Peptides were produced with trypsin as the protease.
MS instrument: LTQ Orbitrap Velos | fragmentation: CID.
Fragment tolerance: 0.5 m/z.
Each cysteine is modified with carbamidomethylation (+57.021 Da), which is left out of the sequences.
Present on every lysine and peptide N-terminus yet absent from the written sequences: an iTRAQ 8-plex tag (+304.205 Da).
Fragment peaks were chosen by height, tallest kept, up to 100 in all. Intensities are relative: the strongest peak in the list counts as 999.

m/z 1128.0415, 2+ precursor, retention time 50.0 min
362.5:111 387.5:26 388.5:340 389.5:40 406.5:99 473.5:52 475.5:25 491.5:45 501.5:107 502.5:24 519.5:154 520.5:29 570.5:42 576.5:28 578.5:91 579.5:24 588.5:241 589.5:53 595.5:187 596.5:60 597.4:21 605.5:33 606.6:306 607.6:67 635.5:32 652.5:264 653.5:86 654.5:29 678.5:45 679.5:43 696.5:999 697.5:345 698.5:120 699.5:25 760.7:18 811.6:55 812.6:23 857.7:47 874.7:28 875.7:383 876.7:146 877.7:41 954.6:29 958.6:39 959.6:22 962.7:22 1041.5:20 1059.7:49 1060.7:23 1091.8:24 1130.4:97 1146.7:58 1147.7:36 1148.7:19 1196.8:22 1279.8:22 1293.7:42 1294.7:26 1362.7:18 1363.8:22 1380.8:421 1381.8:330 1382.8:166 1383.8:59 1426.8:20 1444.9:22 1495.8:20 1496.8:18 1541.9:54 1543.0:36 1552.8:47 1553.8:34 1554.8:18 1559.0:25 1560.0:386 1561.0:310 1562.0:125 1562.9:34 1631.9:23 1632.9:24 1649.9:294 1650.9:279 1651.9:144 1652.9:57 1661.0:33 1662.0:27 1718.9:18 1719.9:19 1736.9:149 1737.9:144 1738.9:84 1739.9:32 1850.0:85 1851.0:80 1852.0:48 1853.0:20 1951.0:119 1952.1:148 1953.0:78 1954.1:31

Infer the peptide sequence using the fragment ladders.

The neutral mass is 2254.068 Da for the 2+ precursor at m/z 1128.0415.

The y series goes from the C-terminus, and its starting value is water plus a proton (19.018):
y? 595.5: +576.5 = residues not identified by this step
y? 696.5: +101.0 = T
y? 811.6: +115.1 = D
y? 958.6: +147.0 = F
y? 1059.7: +101.1 = T
y? 1146.7: +87.0 = S
y? 1293.7: +147.0 = F
y? 1380.8: +87.1 = S
y? 1495.8: +115.0 = D
y? 1552.8: +57.0 = G
y? 1649.9: +97.1 = P
y? 1736.9: +87.0 = S
y? 1850.0: +113.1 = L/I
Delta (MH+ - last y): 405.1 = T with the terminal +304.21

With a proton (1.007) as the starting point, the b ladder from the N-terminus reads:
b1 406.5: +405.5 = T with the terminal +304.21
b2 519.5: +113.0 = L/I
b3 606.6: +87.1 = S
b5 760.7: +154.1 = a mass that would fit G + P
b6 875.7: +115.0 = D
b7 962.7: +87.0 = S
b9 1196.8: +234.1 = a mass that would fit A + Y, or F + S, or H + P, or M(+15.99) + S
b11 1444.9: +248.1 = a mass that would fit F + T, or M(+15.99) + T
b12 1560.0: +115.1 = D
b13 1661.0: +101.0 = T
The gap from the last b ion to the whole peptide (MH+, less water) is 576.1, which corresponds to residues not identified by this step

Putting the steps together: TLSPGDSFSTFDT[gap 576.5]. This is not a full sequence. I and L are not distinguished.

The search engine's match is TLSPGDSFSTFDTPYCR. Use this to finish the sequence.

576.5 = PYC[+57.0215]R (calculated 576.248)
Peptide mass: 2254.052 Da (calculated).

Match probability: 0.90
Peak assignments:
406.5  b1
491.5  a2
501.5  b2-H2O
519.5  b2
520.5  b2 13C
578.5  a3 or y4-NH3
588.5  b3-H2O
595.5  y4
596.5  y4 13C
606.6  b3
607.6  b3 13C
678.5  y5-H2O
696.5  y5
697.5  y5 13C
760.7  b5
811.6  y6
812.6  y6 13C
857.7  b6-H2O
875.7  b6
876.7  b6 13C
958.6  y7
959.6  y7 13C
962.7  b7
1041.5  y8-H2O
1059.7  y8
1060.7  y8 13C
1091.8  b8-H2O
1146.7  y9
1147.7  y9 13C
1196.8  b9
1279.8  b10-H2O
1293.7  y10
1294.7  y10 13C
1362.7  y11-H2O
1363.8  y11-NH3
1380.8  y11
1381.8  y11 13C
1426.8  b11-H2O
1444.9  b11
1495.8  y12
1496.8  y12 13C
1541.9  b12-H2O
1543.0  b12-H2O 13C
1552.8  y13
1553.8  y13 13C
1560.0  b12
1561.0  b12 13C
1631.9  y14-H2O
1649.9  y14
1650.9  y14 13C
1661.0  b13
1662.0  b13 13C
1718.9  y15-H2O
1736.9  y15
1737.9  y15 13C
1850.0  y16
1851.0  y16 13C